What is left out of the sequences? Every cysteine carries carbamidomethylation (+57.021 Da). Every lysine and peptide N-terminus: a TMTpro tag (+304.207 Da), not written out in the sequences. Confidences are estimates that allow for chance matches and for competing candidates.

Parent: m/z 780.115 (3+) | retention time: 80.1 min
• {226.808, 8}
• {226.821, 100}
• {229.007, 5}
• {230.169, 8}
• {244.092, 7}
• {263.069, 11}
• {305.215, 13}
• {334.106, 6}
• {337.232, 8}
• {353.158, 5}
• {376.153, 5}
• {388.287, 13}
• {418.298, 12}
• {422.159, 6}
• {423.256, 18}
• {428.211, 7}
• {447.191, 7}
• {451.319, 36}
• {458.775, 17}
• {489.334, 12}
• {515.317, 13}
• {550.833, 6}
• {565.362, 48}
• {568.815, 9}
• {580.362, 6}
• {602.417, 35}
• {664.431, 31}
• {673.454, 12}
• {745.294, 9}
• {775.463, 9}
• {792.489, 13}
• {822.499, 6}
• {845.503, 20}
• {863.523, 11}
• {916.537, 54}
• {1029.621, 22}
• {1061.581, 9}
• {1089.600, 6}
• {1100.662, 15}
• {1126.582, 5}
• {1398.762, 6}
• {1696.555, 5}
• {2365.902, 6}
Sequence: LAIAGDAIAIDM(+15.99)AQVNK (99%)
Modifications: oxidation on M12; Chemical formula: C90[13C]14H178N22[15N]4O31S; Calculated mass: 2337.3223 Da; Precursor neutral mass: 2337.323 Da; Stretches of unproven order: G5-D6, I10-M12
Peak annotations:
| m/z | ion |
|---|---|
| 916.537 | b7 |
| 565.362 | y2 |
| 451.319 | y1 |
| 602.417 | b3 |
| 664.431 | y3 |
| 1029.621 | b8 |
| 845.503 | b6 |
| 1100.662 | b9 |
| 305.215 | tag ion |
| 792.489 | y4 |
| 673.454 | b4 |
| 489.334 | b2 |
| 418.298 | b1 |
| 263.069 | int. DM(+15.99) |
| 863.523 | y5 |
| 775.463 | y4-NH3 |
| 1061.581 | y7-CH4SO |
| 447.191 | int. AIDM(+15.99) |
| 244.092 | int. AGD |
| 334.106 | int. DM(+15.99)A |
| 376.153 | int. IDM(+15.99) |

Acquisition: The protein sample was treated with trypsin for digestion. Mass spectrometer: Orbitrap Fusion Lumos.